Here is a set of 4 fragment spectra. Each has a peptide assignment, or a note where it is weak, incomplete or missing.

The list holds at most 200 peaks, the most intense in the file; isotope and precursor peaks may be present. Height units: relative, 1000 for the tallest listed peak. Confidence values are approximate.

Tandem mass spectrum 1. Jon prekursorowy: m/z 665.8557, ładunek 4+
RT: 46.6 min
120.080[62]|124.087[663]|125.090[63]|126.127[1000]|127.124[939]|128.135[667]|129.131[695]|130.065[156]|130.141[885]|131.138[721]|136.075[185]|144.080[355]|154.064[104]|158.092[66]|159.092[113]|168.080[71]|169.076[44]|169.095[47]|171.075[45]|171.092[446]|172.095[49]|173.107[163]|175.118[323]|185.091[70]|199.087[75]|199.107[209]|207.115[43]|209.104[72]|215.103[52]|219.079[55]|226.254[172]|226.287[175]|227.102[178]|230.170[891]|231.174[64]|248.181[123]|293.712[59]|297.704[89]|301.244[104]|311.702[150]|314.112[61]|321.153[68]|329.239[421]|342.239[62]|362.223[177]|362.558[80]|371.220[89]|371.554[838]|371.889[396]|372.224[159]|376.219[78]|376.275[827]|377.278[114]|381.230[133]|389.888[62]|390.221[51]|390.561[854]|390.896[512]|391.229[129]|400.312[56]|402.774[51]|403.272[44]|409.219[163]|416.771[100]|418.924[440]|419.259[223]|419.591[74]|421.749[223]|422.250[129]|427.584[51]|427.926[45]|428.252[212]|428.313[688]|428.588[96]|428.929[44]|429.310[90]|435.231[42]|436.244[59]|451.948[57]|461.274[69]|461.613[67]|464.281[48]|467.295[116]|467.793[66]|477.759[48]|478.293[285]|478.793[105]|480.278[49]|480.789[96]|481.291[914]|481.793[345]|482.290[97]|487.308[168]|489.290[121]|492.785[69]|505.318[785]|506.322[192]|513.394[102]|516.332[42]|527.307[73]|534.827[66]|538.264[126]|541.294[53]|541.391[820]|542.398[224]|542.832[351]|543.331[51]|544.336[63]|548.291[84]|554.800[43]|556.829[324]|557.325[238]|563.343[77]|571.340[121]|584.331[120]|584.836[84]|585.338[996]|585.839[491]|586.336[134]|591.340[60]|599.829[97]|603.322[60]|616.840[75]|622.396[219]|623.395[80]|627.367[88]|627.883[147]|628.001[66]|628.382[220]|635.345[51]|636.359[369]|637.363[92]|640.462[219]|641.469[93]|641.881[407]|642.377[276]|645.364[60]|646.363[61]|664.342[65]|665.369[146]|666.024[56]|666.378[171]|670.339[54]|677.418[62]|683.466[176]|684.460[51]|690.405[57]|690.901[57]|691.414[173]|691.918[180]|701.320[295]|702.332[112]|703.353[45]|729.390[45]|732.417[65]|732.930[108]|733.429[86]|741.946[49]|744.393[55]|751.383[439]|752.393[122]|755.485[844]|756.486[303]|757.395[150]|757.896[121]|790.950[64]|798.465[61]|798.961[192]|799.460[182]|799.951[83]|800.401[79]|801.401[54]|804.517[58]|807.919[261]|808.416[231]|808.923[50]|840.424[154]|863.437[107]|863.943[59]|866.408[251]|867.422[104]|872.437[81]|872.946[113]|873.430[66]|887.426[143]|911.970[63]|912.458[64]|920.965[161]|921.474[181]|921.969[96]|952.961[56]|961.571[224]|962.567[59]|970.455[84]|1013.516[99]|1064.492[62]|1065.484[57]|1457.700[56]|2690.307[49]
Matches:
  [TMT6plex]-VVIVDPETGK[TMT6plex]EM[Oxidation]SVYEAYR as its M+1 isotope: high
Peak annotations: {"175.12": "y1", "409.22": "y3", "538.26": "y4", "701.32": "y5", "800.40": "y6", "887.43": "y7", "952.96": "y14++", "329.24": "b1", "428.31": "b2", "541.39": "b3", "640.46": "b4", "755.49": "b5", "158.09": "y1-NH3", "321.15": "y2-NH3", "920.97": "y14-CH4SO++", "301.24": "a1", "400.31": "a2", "513.39": "a3", "516.33": "int. TGK[TMT6plex]", "136.08": "imm. Y", "230.17": "intact tag", "126.13": "reporter", "127.12": "reporter", "128.14": "reporter", "129.13": "reporter", "130.14": "reporter", "131.14": "reporter", "231.17": "intact tag isotope", "542.40": "b3 isotope", "641.47": "b4 isotope", "756.49": "b5 isotope", "801.40": "y6 isotope", "921.47": "y14-CH4SO++ isotope", "921.97": "y14-CH4SO++ 2nd isotope"}

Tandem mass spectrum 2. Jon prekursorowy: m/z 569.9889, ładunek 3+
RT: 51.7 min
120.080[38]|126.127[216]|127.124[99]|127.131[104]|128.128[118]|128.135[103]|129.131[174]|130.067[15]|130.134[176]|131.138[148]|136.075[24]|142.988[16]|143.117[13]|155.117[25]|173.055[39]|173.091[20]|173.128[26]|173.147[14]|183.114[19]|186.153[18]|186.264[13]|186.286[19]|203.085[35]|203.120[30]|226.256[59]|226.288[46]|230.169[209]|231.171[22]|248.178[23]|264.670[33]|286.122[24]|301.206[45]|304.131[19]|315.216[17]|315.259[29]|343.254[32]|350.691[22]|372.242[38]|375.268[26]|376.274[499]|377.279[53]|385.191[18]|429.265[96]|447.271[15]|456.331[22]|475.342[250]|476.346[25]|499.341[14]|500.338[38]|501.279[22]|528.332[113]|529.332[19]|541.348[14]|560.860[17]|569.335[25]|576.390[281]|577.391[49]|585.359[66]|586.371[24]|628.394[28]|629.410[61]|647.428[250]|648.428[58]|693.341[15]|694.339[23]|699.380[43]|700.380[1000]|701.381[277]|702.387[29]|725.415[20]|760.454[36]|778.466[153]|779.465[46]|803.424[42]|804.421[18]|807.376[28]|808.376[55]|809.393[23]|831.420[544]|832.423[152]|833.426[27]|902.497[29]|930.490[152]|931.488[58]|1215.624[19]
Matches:
  [TMT6plex]-AAGVGDMVMATVK[TMT6plex]: very high
Peak annotations: {"376.27": "y1", "475.34": "y2", "576.39": "y3", "647.43": "y4", "778.47": "y5", "301.21": "b1", "372.24": "b2", "429.27": "b3", "528.33": "b4", "585.36": "b5", "700.38": "b6", "831.42": "b7", "930.49": "b8", "629.41": "y4-H2O", "315.22": "y4-H2O++", "760.45": "y5-H2O", "500.34": "a4", "803.42": "a7", "902.50": "a8", "173.06": "int. GD", "173.09": "int. AT", "203.09": "int. MA", "286.12": "int. MAT-H2O", "304.13": "int. MAT", "230.17": "intact tag", "126.13": "reporter", "127.12": "reporter", "127.13": "reporter", "128.13": "reporter", "128.14": "reporter", "129.13": "reporter", "130.13": "reporter", "131.14": "reporter", "231.17": "intact tag isotope", "377.28": "y1 isotope", "476.35": "y2 isotope", "529.33": "b4 isotope", "577.39": "y3 isotope", "648.43": "y4 isotope", "701.38": "b6 isotope", "702.39": "b6 2nd isotope", "779.47": "y5 isotope", "804.42": "a7 isotope", "832.42": "b7 isotope", "833.43": "b7 2nd isotope", "931.49": "b8 isotope"}

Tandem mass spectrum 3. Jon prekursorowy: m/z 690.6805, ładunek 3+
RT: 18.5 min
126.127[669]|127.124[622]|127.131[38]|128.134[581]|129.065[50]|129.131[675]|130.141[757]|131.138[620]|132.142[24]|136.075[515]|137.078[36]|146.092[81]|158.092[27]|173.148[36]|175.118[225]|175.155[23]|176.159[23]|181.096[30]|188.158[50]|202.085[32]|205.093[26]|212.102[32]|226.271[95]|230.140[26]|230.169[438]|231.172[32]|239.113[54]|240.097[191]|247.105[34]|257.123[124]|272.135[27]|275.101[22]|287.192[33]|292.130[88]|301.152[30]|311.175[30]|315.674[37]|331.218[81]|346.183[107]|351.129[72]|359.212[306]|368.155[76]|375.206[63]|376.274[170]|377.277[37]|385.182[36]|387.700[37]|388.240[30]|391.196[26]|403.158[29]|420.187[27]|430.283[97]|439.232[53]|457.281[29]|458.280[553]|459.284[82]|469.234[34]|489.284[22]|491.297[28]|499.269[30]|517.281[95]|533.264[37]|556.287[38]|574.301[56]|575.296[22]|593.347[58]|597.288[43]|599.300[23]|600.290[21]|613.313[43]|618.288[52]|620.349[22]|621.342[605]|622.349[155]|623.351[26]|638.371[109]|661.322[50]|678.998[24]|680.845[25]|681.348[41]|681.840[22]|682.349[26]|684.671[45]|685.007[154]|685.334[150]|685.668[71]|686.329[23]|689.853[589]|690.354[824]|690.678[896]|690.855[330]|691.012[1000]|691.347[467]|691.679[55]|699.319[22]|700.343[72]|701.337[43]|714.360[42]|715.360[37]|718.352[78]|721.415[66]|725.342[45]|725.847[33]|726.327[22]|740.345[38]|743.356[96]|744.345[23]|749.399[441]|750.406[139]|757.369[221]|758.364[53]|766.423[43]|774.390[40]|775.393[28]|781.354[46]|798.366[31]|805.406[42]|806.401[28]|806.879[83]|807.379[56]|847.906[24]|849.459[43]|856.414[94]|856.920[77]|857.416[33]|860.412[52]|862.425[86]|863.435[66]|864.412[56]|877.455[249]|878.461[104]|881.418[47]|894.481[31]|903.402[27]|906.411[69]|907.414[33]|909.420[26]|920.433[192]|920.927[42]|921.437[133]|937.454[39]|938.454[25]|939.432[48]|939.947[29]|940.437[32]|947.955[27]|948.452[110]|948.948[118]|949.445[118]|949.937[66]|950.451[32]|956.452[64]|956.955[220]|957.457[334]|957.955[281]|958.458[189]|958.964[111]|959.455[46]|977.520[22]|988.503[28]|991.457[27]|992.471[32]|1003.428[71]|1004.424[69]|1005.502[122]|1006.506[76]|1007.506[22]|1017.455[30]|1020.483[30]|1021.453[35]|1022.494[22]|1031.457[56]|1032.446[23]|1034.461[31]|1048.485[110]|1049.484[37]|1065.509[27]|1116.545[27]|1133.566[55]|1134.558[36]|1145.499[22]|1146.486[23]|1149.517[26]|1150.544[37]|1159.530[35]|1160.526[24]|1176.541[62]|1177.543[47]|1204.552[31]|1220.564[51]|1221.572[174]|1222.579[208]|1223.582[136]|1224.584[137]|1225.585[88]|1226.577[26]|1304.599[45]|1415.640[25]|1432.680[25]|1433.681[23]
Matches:
  [TMT6plex]-EVYQQQQYGSGGR[Methyl]GNR: high
Peak annotations: {"175.12": "y1", "346.18": "y3", "315.67": "y6++", "774.39": "y8", "387.70": "y8++", "937.45": "y9", "469.23": "y9++", "1065.51": "y10", "533.26": "y10++", "597.29": "y11++", "661.32": "y12++", "725.34": "y13++", "806.88": "y14++", "856.41": "y15++", "359.21": "b1", "458.28": "b2", "621.34": "b3", "749.40": "b4", "877.46": "b5", "1005.50": "b6", "1133.57": "b7", "948.45": "b15++", "158.09": "y1-NH3", "272.14": "y2-NH3", "499.27": "y4-NH3", "556.29": "y5-NH3", "613.31": "y6-NH3", "700.34": "y7-NH3", "757.37": "y8-NH3", "920.43": "y9-NH3", "1048.49": "y10-NH3", "1176.54": "y11-NH3", "1304.60": "y12-NH3", "1432.68": "y13-NH3", "798.37": "y14-NH3++", "847.91": "y15-NH3++", "988.50": "b6-NH3", "1116.55": "b7-NH3", "939.95": "b15-NH3++", "331.22": "a1", "430.28": "a2", "593.35": "a3", "849.46": "a5", "977.52": "a6", "684.67": "p-H2O+++", "685.01": "p-NH3+++", "690.68": "p+++", "257.12": "int. QQ", "292.13": "int. YQ", "385.18": "int. QQQ", "391.20": "int. VYQ", "420.19": "int. YQQ", "136.08": "imm. Y", "230.17": "intact tag", "126.13": "reporter", "127.12": "reporter", "127.13": "reporter", "128.13": "reporter", "129.13": "reporter", "130.14": "reporter", "131.14": "reporter", "132.14": "reporter isotope", "137.08": "imm. Y isotope", "231.17": "intact tag isotope", "459.28": "b2 isotope", "622.35": "b3 isotope", "623.35": "b3 2nd isotope", "691.01": "p+++ isotope", "691.35": "p+++ 2nd isotope", "691.68": "p+++ 3rd isotope", "725.85": "y13++ isotope", "750.41": "b4 isotope", "775.39": "y8 isotope", "807.38": "y14++ isotope", "856.92": "y15++ isotope", "857.42": "y15++ 2nd isotope", "878.46": "b5 isotope", "921.44": "y9-NH3 isotope", "938.45": "y9 isotope", "948.95": "b15++ isotope", "949.45": "b15++ 2nd isotope", "1006.51": "b6 isotope", "1007.51": "b6 2nd isotope", "1049.48": "y10-NH3 isotope", "1177.54": "y11-NH3 isotope", "1433.68": "y13-NH3 isotope"}

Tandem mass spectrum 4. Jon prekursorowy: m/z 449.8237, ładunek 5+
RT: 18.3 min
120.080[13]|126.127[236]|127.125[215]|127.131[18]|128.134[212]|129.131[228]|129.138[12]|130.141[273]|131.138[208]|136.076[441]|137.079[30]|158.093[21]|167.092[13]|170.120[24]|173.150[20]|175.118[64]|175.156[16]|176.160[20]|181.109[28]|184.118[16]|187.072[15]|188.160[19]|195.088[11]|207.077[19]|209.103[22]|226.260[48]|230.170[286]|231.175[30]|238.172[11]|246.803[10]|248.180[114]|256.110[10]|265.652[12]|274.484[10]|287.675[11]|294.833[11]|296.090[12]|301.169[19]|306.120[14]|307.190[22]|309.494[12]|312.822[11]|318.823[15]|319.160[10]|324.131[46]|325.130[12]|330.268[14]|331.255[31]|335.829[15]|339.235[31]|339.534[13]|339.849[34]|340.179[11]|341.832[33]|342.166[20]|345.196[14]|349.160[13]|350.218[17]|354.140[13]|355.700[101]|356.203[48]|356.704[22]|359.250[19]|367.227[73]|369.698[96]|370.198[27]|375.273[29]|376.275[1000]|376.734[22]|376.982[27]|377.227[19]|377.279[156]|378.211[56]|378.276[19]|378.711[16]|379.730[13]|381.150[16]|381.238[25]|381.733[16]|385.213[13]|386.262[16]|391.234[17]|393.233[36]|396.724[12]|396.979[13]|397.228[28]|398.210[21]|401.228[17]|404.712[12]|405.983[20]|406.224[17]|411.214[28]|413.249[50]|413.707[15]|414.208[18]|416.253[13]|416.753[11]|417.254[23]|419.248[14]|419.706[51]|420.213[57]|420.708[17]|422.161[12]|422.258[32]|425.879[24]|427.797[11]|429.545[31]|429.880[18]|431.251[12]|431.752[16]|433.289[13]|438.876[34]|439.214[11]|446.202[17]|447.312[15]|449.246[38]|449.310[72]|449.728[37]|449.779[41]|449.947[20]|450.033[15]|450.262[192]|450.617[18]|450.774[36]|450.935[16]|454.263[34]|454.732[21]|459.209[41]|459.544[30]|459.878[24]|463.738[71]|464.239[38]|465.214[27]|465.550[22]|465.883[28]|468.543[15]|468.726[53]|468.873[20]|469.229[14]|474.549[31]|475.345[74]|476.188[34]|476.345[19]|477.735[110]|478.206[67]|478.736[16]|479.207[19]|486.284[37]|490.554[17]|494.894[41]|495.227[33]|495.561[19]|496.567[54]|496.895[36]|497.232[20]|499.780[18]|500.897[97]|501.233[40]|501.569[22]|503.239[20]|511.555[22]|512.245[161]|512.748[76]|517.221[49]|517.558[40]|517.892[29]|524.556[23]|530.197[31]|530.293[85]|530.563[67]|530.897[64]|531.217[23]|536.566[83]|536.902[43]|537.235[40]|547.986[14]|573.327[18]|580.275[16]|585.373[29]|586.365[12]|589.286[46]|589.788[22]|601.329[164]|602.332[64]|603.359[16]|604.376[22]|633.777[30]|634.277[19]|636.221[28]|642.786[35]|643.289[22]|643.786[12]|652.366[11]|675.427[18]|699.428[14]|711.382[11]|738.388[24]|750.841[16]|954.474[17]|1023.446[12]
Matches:
  [TMT6plex]-HYAHTDC[Carbamidomethyl]P[Oxidation]GHADYVK[TMT6plex]: moderate
Peak annotations: {"376.28": "y1", "475.35": "y2", "238.17": "y2++", "503.24": "y11+++", "367.23": "b1", "184.12": "b1++", "530.29": "b2", "265.65": "b2++", "601.33": "b3", "301.17": "b3++", "738.39": "b4", "369.70": "b4++", "246.80": "b4+++", "954.47": "b6", "477.74": "b6++", "318.82": "b6+++", "642.79": "b9++", "474.55": "b10+++", "536.57": "b12+++", "359.25": "y1-NH3", "411.21": "b5-H2O++", "468.73": "b6-H2O++", "633.78": "b9-H2O++", "339.24": "a1", "167.09": "int. GH-CO", "181.11": "int. AH-CO", "187.07": "int. AD", "195.09": "int. GH", "209.10": "int. AH", "324.13": "int. HAD", "354.14": "int. HTD", "381.15": "int. GHAD", "136.08": "imm. Y", "230.17": "intact tag", "126.13": "reporter", "127.13": "reporter", "127.13": "reporter", "128.13": "reporter", "129.13": "reporter", "129.14": "reporter", "130.14": "reporter", "131.14": "reporter", "137.08": "imm. Y isotope", "231.18": "intact tag isotope", "319.16": "b6+++ isotope", "370.20": "b4++ isotope", "469.23": "b6-H2O++ isotope", "476.35": "y2 isotope", "536.90": "b12+++ isotope", "537.24": "b12+++ 2nd isotope", "602.33": "b3 isotope", "634.28": "b9-H2O++ isotope", "643.29": "b9++ isotope", "643.79": "b9++ 2nd isotope"}

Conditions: Sample: Homo sapiens. Experimental condition: strain: SaOS-2; material: osteosarcoma cells; tmt mix: MST4 overexpression and empty vector control, three replicates each. The digesting enzyme was trypsin. Instrument = Orbitrap Fusion; fragmentation = HCD.